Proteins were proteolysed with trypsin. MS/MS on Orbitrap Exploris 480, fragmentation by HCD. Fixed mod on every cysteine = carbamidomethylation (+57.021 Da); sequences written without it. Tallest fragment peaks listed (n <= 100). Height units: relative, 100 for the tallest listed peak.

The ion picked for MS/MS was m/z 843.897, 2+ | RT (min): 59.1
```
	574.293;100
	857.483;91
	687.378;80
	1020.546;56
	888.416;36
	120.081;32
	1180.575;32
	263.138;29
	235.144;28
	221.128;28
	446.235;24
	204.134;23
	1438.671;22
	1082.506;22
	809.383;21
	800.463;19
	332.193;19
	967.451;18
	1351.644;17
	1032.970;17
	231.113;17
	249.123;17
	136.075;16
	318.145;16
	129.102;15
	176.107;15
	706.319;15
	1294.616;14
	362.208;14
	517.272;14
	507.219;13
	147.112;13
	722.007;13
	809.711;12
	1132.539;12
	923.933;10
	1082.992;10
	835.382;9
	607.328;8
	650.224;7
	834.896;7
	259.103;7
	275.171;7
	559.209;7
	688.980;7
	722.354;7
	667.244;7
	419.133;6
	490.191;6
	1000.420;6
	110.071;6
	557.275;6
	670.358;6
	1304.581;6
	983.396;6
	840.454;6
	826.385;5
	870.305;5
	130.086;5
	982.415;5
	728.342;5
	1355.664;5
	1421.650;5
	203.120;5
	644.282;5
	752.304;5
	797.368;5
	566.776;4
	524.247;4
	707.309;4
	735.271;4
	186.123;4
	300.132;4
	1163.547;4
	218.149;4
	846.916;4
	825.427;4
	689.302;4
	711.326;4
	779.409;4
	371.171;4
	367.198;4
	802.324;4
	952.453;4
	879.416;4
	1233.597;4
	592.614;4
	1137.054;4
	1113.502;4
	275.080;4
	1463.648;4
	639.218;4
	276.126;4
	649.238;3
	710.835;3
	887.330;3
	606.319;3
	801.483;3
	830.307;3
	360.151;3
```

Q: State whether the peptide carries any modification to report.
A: None to report.

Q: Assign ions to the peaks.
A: 147.112 [y_1]; 204.134 [y_2]; 275.171 [y_3]; 332.193 [y_4]; 446.235 [y_5]; 517.272 [y_6]; 574.293 [y_7]; 687.378 [y_8]; 800.463 [y_9]; 857.483 [y_10]; 1020.546 [y_11]; 1180.575 [y_12]; 1294.616 [y_13]; 1351.644 [y_14]; 1438.671 [y_15]; 249.123 [b_2]; 507.219 [b_5]; 667.244 [b_6]; 830.307 [b_7]; 887.330 [b_8]; 1000.420 [b_9]; 1113.502 [b_10]; 129.102 [y_1-H2O]; 130.086 [y_1-NH3]; 186.123 [y_2-H2O]; 840.454 [y_10-NH3]; 1163.547 [y_12-NH3]; 1421.650 [y_15-NH3]; 710.835 [y_15-H2O^2+]; 711.326 [y_15-NH3^2+]; 231.113 [b_2-H2O]; 318.145 [b_3-H2O]; 490.191 [b_5-NH3]; 649.238 [b_6-H2O]; 650.224 [b_6-NH3]; 870.305 [b_8-NH3]; 982.415 [b_9-H2O]; 983.396 [b_9-NH3]; 221.128 [a_2]; 834.896 [precursor-H2O^2+]; 835.382 [precursor-NH3^2+]; 259.103 [int SGN]; 275.080 [int NC]; 300.132 [int GANG]; 360.151 [int TSGN]; 419.133 [int SGNC]; 120.081 [immonium F]; 136.075 [immonium Y]

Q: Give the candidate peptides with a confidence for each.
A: FTSGNCYGIIGANGAGK (0.99)

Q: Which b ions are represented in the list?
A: b2, b5, b6, b7, b8, b9 and b10.